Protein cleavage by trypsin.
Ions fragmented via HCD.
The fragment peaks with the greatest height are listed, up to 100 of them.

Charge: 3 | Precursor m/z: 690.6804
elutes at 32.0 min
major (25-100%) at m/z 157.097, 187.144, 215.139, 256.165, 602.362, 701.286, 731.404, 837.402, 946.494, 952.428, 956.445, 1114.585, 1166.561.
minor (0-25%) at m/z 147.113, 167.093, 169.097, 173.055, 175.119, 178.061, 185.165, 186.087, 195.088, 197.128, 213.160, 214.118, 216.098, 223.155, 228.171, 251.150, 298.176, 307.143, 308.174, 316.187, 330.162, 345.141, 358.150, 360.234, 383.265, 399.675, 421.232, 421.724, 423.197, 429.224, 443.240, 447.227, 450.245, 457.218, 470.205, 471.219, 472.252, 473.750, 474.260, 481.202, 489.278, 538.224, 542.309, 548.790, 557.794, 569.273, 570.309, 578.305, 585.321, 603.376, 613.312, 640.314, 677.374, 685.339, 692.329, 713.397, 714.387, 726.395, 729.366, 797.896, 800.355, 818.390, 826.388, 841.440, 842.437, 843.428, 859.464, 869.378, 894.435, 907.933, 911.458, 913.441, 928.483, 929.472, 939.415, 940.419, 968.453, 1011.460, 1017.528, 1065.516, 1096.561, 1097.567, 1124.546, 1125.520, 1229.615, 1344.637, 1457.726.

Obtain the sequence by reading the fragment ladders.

The precursor has m/z 690.6804 and charge 3+, which gives a neutral mass of 2069.019 Da.

Reading from the C-terminal end, the y series starts at water plus a proton (19.018):
y1 147.113: +128.095 = K
y3 360.234: +213.121 = a gap that fits G + R, or N + V (order open)
y4 489.278: +129.044 = E
y5 602.362: +113.084 = L/I
y6 731.404: +129.042 = E
y7 859.464: +128.060 = Q
y8 946.494: +87.030 = S
y9 1017.528: +71.034 = A
y10 1114.585: +97.057 = P
y11 1229.615: +115.030 = D
y12 1344.637: +115.022 = D
y13 1457.726: +113.089 = L/I
How far from the last y ion to MH+? 612.30 = an open gap

For the b series, read from the N-terminus and start from a proton (1.007):
b? 157.097: +156.090 = a gap that fits R, or G + V (order open)
b? 256.165: +99.068 = V
b? 613.312: +357.147 = an open gap
b? 726.395: +113.083 = L/I
b? 956.445: +230.050 = a gap consistent with D + D
b? 1124.546: +168.101 = a gap that fits A + P (order open)

The steps fix <gap 156.090>V<gap 357.147>LDDPASQELE<gap 213.121>K, where a mass stands for residues that they leave open. L is written for L/I.

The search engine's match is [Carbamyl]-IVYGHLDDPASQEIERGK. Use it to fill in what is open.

156.090 Da is [Carbamyl]-I, whose residues add up to 156.090.
357.147 Da is YGH, whose residues add up to 357.144.
213.121 Da is RG, whose residues add up to 213.123.
Calculated mass 2069.018 Da; observed 2069.019 Da.

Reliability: 99%
Fragment annotation:
147.113  y1
360.234  y3
489.278  y4
602.362  y5
731.404  y6
859.464  y7
946.494  y8
473.750  y8 2+
1017.528  y9
1114.585  y10
557.794  y10 2+
1229.615  y11
1344.637  y12
1457.726  y13
729.366  y13 2+
797.896  y14 2+
907.933  y16 2+
157.097  b1
256.165  b2
613.312  b5
726.395  b6
956.445  b8
1124.546  b10
472.252  y4-NH3
713.397  y6-H2O
842.437  y7-NH3
421.232  y7-H2O 2+
421.724  y7-NH3 2+
928.483  y8-H2O
929.472  y8-NH3
1097.567  y10-NH3
548.790  y10-H2O 2+
228.171  a2
167.093  int GH-CO
169.097  int PA
195.088  int GH
216.098  int SQ
223.155  int HL-CO
251.150  int HL
308.174  int GHL
345.141  int SQE
358.150  int YGH
423.197  int GHLD
457.218  int VYGH
481.202  int HLDD